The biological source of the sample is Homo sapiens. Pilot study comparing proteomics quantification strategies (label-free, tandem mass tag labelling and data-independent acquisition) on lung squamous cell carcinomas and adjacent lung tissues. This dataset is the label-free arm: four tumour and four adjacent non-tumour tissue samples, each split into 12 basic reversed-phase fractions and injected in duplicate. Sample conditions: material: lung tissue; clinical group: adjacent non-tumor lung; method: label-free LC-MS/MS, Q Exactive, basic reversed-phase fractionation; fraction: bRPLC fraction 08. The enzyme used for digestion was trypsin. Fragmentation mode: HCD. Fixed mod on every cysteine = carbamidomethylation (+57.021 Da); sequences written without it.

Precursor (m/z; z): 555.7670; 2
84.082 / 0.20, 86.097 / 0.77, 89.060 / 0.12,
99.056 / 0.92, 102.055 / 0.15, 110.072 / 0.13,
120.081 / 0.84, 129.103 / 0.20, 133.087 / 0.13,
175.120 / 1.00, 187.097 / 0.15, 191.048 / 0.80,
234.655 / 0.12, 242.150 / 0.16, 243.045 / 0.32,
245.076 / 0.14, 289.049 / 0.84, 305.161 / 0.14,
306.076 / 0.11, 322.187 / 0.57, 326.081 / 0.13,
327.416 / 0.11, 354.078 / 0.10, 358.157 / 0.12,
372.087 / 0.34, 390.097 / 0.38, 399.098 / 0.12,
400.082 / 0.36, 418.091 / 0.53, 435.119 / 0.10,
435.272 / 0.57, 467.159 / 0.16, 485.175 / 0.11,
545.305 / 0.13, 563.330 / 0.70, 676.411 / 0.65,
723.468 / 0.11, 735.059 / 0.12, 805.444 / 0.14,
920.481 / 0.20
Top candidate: (+43.01)-M(+15.99)DELQLFR
Match probability: 0.99
Other contenders: none close
Mods: carbamylation on the N-terminus and oxidation on M1
Chemical formula: C47H75N13O16S
Monoisotopic mass: 1109.5175 Da
Mass error: +1.7 ppm
Cleavages seen: 7 of 7
Order taken from the database: none
Fragment annotation: 175.120 -> y1+, 120.081 -> imm. F, 191.048 -> b1+, 86.097 -> imm. L/I, 563.330 -> y4+, 676.411 -> y5+, 322.187 -> y2+, 435.272 -> y3+, 920.481 -> y7+, 242.150 -> int LQ, 102.055 -> imm. E, 305.161 -> y2-NH3+, 245.076 -> int DE, 306.076 -> b2+, 435.119 -> b3+